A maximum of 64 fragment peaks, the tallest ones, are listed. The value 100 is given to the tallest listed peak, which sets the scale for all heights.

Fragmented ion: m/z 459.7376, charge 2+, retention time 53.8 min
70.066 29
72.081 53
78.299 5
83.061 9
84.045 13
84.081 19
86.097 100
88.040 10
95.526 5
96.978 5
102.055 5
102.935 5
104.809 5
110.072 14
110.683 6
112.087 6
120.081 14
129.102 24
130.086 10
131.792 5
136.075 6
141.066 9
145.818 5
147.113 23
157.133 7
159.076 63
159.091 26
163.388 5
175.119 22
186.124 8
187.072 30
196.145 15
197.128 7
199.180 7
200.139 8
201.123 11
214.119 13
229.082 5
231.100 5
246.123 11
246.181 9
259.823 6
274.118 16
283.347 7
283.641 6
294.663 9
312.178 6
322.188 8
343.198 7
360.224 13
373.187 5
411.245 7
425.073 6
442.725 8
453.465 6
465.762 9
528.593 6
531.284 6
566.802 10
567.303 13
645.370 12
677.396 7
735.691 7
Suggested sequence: DASWVNVK
How sure: probable, 95%
Matched intensity: 37%
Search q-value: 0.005
Protein match: NADP-dependent oxidoreductase domain-containing protein (LOC127353522, A0A8C4NWF5)
Taxon: Dicentrarchus labrax
Neutral mass: 917.461 Da
Explained peaks: 159.08 is a(2); 72.08 is imm(V); 187.07 is b(2); 159.09 is imm(W); 129.10 is y(1)-H2O; 147.11 is y(1); 84.08 is imm(K-NH3); 360.22 is y(3); 645.37 is y(5); 130.09 is y(1)-NH3; 88.04 is a(1); 246.18 is y(2); 343.20 is y(3)-NH3; 373.19 is internal-SWV

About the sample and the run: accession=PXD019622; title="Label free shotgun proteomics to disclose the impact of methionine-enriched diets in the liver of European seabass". The sample analysed here came from Dicentrarchus labrax. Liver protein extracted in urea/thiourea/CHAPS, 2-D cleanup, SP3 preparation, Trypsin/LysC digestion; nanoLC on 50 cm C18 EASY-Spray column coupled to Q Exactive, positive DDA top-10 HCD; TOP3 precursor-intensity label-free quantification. Protease used: trypsin. The spectra were recorded on Q Exactive.